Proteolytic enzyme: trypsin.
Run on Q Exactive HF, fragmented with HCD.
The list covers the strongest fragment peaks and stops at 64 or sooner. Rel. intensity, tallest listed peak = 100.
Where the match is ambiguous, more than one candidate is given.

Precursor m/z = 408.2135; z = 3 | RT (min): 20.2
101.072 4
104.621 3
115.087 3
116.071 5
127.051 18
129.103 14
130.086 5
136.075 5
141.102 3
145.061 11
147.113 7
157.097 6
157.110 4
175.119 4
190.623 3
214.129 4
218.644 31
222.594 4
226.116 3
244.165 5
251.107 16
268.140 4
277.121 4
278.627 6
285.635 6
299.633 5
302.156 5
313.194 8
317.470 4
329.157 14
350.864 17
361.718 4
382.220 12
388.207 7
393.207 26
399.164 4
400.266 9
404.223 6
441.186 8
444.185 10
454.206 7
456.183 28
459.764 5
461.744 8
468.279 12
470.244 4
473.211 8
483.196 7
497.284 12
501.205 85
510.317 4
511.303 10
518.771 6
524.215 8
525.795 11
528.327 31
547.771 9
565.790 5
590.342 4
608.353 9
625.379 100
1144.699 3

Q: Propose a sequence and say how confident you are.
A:
#1 (cam)-DDRGPPQRPK 85%

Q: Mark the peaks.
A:
- 101.07: imm(Q)
- 129.10: y1-18
- 130.09: y1-17
- 145.06: a1
- 147.11: y1
- 214.13: int RG
- 222.59: b3^2
- 244.17: y2
- 251.11: b4^2
- 299.63: b5^2
- 313.19: y5^2
- 329.16: int DRG
- 350.86: y9^3
- 361.72: y6^2
- 382.22: int PQR
- 400.27: y3
- 444.19: b3
- 459.76: y8-17^2
- 468.28: y8^2
- 473.21: a4
- 483.20: b4-18
- 501.21: b4
- 510.32: y4-18
- 511.30: y4-17
- 525.80: y9^2
- 528.33: y4
- 608.35: y5-17
- 625.38: y5